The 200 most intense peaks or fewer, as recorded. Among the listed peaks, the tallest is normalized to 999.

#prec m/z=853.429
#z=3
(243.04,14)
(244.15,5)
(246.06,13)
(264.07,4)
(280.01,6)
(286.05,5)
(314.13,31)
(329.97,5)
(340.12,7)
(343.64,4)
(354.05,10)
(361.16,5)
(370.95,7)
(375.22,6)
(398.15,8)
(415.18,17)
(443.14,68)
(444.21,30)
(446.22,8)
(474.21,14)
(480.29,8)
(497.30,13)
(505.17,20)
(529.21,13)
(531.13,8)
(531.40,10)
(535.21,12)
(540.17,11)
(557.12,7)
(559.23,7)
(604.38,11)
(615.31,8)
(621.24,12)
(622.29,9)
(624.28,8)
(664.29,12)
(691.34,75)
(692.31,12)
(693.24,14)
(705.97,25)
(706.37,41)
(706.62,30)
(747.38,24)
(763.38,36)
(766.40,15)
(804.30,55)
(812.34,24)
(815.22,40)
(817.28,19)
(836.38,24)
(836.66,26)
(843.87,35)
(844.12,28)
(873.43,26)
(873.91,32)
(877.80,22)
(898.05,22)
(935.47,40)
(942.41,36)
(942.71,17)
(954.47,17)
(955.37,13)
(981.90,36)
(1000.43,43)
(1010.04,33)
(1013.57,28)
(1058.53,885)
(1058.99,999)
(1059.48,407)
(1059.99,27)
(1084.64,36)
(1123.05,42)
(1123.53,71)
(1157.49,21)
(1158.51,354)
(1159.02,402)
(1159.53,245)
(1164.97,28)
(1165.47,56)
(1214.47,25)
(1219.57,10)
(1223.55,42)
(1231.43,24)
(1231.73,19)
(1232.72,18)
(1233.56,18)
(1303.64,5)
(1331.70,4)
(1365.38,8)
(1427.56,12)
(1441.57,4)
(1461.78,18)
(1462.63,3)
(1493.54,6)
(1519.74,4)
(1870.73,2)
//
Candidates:
1) IEAEPGSELTLDRVLMLGEGSDAR [0.99]
Mods: none
Calculated monoisotopic mass: 2557.2694 Da
Species: Acidithiobacillus caldus
Precursor neutral mass: 2557.265 Da
Stretches of unproven order: I1-E2, G6-E8, L9-R13, V14-L15, G18-E19, G20-R24
Marked peaks:
| m/z | ion |
|---|---|
| 1058.99 | y20++ |
| 1159.02 | y22++ |
| 691.34 | y7 |
| 443.14 | b4 |
| 804.30 | y8 |
| 1123.05 | y21++ |
| 935.47 | y9 |
| 1010.04 | y19++ |
| 314.13 | b3 |
| 706.62 | b13++ |
| 873.43 | y16++ |
| 812.34 | b15++ |
| 877.80 | b16++ |
| 505.17 | y5 |
| 692.31 | y7 isotope |

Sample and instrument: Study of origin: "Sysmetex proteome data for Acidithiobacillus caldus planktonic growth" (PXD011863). Sample organism: Acidithiobacillus caldus. Proteolytic enzyme: trypsin. The instrument used was LTQ Orbitrap Elite. MS2 resolution: low (0.5 m/z tolerance).